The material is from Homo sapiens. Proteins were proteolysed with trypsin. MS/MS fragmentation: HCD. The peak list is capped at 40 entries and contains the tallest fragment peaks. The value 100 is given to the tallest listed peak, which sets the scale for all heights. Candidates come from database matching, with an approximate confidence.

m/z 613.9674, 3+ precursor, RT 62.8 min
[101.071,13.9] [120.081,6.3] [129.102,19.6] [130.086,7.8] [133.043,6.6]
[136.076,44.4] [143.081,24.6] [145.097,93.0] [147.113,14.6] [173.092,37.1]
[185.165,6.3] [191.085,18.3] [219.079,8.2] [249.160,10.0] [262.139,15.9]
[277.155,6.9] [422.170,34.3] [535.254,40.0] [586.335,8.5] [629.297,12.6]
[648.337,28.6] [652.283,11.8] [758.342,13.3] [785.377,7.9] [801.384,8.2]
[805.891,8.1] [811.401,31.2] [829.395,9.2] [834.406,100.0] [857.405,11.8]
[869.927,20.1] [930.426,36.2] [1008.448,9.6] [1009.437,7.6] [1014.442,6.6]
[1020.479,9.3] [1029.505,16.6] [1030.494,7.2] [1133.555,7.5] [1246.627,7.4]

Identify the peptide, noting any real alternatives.
TAGSVRGGDEVYLLC[+57.0215]DK [almost certain]

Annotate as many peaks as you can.
147.113: y1
262.139: y2
422.170: y3
535.254: y4
648.337: y5
811.401: y6
805.891: y14++
834.406: y15++
869.927: y16++
173.092: b2
801.384: b9
930.426: b10
129.102: y1-H2O
130.086: y1-NH3
145.097: a2
249.160: YL-CO internal
277.155: YL internal
133.043: immonium C(cam)
136.076: immonium Y

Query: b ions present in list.
b2, b9 and b10.

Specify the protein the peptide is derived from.
Nuclear factor NF-kappa-B p100 subunit (NFKB2, Q00653), residues 236 to 252.